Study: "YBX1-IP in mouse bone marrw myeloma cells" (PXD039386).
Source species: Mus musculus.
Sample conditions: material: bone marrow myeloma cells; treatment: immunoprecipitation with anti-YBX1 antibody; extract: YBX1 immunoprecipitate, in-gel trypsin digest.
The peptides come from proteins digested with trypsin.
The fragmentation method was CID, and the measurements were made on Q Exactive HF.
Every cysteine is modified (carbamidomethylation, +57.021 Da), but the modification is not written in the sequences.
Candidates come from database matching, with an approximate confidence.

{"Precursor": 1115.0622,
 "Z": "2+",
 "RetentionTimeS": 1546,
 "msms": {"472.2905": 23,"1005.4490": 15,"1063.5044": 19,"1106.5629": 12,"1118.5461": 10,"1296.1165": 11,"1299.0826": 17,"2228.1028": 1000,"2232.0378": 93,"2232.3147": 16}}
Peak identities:
- y4, 472.2905
- b10, 1005.4490
- p-NH3++, 1106.5629
ID: SAQASSSEKEPCAPLTIPSIR
Estimated confidence: 0.60
Runners-up: other (0.40)